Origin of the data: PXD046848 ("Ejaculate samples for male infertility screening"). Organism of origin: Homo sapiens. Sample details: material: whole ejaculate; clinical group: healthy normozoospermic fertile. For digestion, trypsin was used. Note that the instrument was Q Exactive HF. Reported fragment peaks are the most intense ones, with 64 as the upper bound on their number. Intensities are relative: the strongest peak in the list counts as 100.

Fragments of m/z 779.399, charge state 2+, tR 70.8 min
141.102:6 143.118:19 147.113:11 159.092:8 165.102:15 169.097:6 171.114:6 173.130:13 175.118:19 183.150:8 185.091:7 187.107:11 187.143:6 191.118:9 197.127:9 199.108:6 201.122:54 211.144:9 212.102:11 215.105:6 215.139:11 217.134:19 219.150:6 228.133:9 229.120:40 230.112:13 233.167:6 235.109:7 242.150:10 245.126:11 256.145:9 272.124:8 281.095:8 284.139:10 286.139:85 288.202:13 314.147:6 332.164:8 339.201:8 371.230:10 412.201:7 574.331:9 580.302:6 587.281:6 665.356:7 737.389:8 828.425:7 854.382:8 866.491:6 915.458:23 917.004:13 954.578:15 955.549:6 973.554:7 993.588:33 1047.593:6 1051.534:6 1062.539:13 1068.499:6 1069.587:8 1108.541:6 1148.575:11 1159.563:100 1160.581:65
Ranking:
1. DIGIPFSYTFELR - 0.99
Molecular formula: C74H108N16O21; Theoretical neutral mass: 1556.7875 Da; Bond coverage: 9 of 12; Residues the ladder does not order: D1-I2, T9-E11
Assignments:
  1159.563 y9
  286.139 b3
  201.122 a2
  229.120 b2
  915.458 y7
  143.118 internal-IG-CO
  175.118 y1
  217.134 internal-PF-CO
  1062.539 y8
  288.202 y2
  245.126 internal-PF
  211.144 internal-IP
  183.150 internal-IP-CO
  828.425 y6
  665.356 y5
  235.109 internal-FS
  580.302 y9++
  171.114 internal-IG